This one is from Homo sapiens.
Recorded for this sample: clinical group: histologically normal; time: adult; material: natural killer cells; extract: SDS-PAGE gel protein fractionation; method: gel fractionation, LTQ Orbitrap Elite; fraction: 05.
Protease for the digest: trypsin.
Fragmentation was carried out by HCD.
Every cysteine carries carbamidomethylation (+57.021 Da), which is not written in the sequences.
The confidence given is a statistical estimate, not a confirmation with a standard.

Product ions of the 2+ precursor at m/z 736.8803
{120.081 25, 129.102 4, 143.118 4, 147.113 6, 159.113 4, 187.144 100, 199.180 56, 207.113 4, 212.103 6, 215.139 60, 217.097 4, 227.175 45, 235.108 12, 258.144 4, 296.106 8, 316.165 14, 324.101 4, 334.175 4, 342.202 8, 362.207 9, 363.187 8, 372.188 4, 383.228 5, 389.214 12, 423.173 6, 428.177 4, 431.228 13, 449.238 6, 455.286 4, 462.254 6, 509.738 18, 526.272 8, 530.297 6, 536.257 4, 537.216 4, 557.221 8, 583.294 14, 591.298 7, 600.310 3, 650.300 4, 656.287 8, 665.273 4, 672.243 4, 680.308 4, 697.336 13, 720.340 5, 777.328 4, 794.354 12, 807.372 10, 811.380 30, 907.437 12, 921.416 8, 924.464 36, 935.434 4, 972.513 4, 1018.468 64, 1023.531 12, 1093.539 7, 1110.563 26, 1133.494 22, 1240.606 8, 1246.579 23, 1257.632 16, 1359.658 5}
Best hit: TLFSVINNGHNQK as its M+1 isotope (probable)
Modifications: none | Calculated monoisotopic mass: 1470.7579 Da | Explained intensity: 56% | Protein: Sister chromatid cohesion protein PDS5 homolog B (PDS5B, Q9NTI5) | Location: 160-172 | Precursor neutral mass: 1471.746 Da (M+1 peak)
What each peak is:
m/z 120.081: Imm-F
m/z 129.102: y1-H2O
m/z 147.113: y1
m/z 187.144: a2
m/z 207.113: int. FS-CO
m/z 215.139: b2
m/z 217.097: int. FS-H2O
m/z 235.108: int. FS
m/z 258.144: y2-NH3
m/z 316.165: int. FSV-H2O
m/z 334.175: int. FSV
m/z 362.207: b3
m/z 372.188: y3-NH3
m/z 389.214: y3
m/z 423.173: int. NNGH
m/z 431.228: b4-H2O
m/z 449.238: b4
m/z 526.272: y4
m/z 530.297: b5-H2O
m/z 583.294: y5
m/z 680.308: y6-NH3
m/z 697.336: y6
m/z 794.354: y7-NH3
m/z 811.380: y7
m/z 907.437: y8-NH3
m/z 924.464: y8
m/z 1023.531: y9
m/z 1093.539: y10-NH3
m/z 1110.563: y10
m/z 1240.606: y11-NH3
m/z 1257.632: y11